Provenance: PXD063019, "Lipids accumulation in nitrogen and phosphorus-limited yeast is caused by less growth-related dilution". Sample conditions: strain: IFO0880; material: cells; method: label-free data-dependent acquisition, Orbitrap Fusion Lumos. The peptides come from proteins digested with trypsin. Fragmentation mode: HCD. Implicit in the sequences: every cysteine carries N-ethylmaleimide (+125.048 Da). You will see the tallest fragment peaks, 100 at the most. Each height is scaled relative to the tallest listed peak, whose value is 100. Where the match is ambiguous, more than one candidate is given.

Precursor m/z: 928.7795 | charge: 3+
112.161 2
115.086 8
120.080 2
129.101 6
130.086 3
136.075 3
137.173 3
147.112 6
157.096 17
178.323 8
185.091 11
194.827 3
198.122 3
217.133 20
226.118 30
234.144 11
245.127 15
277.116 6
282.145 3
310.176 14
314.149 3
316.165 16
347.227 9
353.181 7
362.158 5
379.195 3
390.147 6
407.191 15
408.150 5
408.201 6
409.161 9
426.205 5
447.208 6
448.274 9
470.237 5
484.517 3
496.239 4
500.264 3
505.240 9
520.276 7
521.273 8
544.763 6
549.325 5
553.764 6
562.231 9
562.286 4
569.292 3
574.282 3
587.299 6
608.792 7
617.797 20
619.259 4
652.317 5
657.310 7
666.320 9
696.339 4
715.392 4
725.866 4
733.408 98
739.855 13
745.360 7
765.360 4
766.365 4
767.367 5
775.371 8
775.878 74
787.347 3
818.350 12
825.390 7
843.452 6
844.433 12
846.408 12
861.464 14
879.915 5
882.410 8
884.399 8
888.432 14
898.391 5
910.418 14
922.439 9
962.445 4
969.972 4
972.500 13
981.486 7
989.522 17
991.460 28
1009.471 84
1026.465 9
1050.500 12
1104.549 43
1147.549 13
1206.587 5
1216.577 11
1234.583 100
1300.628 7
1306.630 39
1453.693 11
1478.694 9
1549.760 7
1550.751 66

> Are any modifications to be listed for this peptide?
No reportable modification.

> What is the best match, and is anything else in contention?
SPPAPHSATYPQPFAMDQQPSTTLSK
Estimated confidence: high, 99%

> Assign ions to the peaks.
1234.583  b12
733.408  y7
1009.471  b10
775.878  y14++
1550.751  y14
1104.549  y10
1306.630  y12
226.118  internal-PQ
991.460  b10-H2O
217.133  internal-PF-CO
617.797  b12++
989.522  y9
157.096  a2
316.165  internal-PFA
245.127  internal-PF
888.432  y16++
861.464  y8
739.855  b14++
972.500  y9-NH3
844.433  y8-NH3
846.408  b9
1453.693  y13
234.144  y2
1216.577  y22++
185.091  b2
347.227  y3
1478.694  b14
1026.465  b19++
505.240  b10++
448.274  y4
666.320  b13++
562.231  internal-PFAMD
775.371  b15++
1549.760  b15
1300.628  y24++
353.181  b4
657.310  b13-H2O++
608.792  b12-H2O++
745.360  b8
129.101  y1-H2O
587.299  b6
147.112  y1
447.208  internal-PFAM
843.452  y8-H2O
553.764  b11++
544.763  b11-H2O++
549.325  y5
470.237  internal-PQPF
1206.587  a12
879.915  y16-NH3++
767.367  y14-NH3++
766.365  b15-H2O++
969.972  y17++
715.392  y7-H2O
962.445  b18++
496.239  b10-H2O++
136.075  immonium Y
282.145  b3
130.086  y1-NH3
198.122  internal-PQ-CO
500.264  internal-PPAPH
120.080  immonium F

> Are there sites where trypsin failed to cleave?
None.

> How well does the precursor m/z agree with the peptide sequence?
A theoretical m/z of 928.7814 puts the error at -2.1 ppm.